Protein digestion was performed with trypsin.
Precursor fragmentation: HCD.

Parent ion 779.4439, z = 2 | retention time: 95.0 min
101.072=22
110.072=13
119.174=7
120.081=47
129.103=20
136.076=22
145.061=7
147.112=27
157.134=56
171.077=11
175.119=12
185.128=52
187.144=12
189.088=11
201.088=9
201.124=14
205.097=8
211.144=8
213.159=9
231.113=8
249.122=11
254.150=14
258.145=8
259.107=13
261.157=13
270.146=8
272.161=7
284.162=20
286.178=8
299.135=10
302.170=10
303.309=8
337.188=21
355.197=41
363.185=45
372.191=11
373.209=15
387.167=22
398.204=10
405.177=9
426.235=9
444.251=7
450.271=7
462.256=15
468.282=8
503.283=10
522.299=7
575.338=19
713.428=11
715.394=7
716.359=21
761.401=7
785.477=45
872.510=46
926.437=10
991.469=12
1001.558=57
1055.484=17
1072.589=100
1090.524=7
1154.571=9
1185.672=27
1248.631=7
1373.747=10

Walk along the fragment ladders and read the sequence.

Charge 2+ and m/z 779.4439 put the neutral mass of the precursor at 1556.873 Da.

y ions read from the C-terminal end; the starting point is water plus a proton (19.018):
y1 147.112: +128.094 = K
y3 363.185: +216.073 = a gap, perhaps D + T, or E + S
y4 462.256: +99.071 = V
y5 575.338: +113.082 = L/I
y7 785.477: +210.139 = a gap, perhaps L/I + P
y8 872.510: +87.033 = S
y9 1001.558: +129.048 = E
y10 1072.589: +71.031 = A
y11 1185.672: +113.083 = L/I
y13 1373.747: +188.075 = a gap, perhaps G + M, or S + T
From the last y ion to the whole peptide (MH+): 184.13 = a gap, perhaps A + L/I

The b series goes from the N-terminus, and its starting value is a proton (1.007):
b2 185.128: +184.121 = a gap, perhaps A + L/I
b3 272.161: +87.033 = S
b4 373.209: +101.048 = T

What the steps support is <184.121>STLAES<210.139>LV<216.073>K; they leave the rest open. Any L could be I.

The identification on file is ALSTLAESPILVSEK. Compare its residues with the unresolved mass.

184.121: AL, 184.121 by calculation
210.139: PI, 210.137 by calculation
216.073: SE, 216.075 by calculation
Whole peptide: calculated 1556.866 Da, measured 1556.873.

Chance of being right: 99%
Peak labels: 147.11 y1, 363.19 y3, 462.26 y4, 575.34 y5, 785.48 y7, 872.51 y8, 1001.56 y9, 1072.59 y10, 1185.67 y11, 1373.75 y13, 185.13 b2, 272.16 b3, 373.21 b4, 129.10 y1-H2O, 258.15 y2-H2O, 444.25 y4-H2O, 254.15 b3-H2O, 355.20 b4-H2O, 468.28 b5-H2O, 157.13 a2, 171.08 internal ST-H2O, 189.09 internal ST, 201.09 internal AE, 201.12 internal LS, 211.14 internal PI, 213.16 internal LV, 284.16 internal LST-H2O, 286.18 internal TLA, 302.17 internal LST